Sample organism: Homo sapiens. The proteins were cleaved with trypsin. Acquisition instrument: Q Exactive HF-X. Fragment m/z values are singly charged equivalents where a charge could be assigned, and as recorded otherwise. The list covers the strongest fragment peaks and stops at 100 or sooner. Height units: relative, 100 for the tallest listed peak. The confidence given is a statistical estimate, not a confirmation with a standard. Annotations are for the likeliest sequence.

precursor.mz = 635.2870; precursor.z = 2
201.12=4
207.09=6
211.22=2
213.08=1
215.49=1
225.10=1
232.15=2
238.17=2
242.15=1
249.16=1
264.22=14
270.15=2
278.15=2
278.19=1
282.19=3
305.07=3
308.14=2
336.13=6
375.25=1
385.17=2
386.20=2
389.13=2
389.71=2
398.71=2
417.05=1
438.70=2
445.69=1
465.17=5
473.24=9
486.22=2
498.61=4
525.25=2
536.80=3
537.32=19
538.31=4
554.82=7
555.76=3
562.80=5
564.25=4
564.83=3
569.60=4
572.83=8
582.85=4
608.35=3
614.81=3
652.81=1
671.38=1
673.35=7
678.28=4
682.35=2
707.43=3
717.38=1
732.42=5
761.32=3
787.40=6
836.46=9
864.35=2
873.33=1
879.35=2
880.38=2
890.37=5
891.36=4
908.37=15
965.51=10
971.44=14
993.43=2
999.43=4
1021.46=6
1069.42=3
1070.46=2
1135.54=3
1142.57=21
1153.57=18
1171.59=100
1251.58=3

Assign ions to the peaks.
| m/z | ion |
|---|---|
| 264.22 | y2 |
| 608.35 | y5 |
| 707.43 | y6 |
| 836.46 | y7 |
| 965.51 | y8 |
| 305.07 | b2 |
| 375.25 | y3-H2O |
| 207.09 | b2-H3PO4 |
| 336.13 | b3-H3PO4 |
| 465.17 | b4-H3PO4 |
| 564.25 | b5-H3PO4 |
| 678.28 | b6-H3PO4 |
| 908.37 | b8-H3PO4 |
| 1021.46 | b9-H3PO4 |

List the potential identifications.
S[Phospho]HEEVNTELK[Label:2H(4)] (very strong, 99%)

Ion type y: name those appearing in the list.
y2, y5, y6, y7 and y8.

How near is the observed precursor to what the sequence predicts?
The m/z calculates to 635.2867, so the error is +0.5 ppm.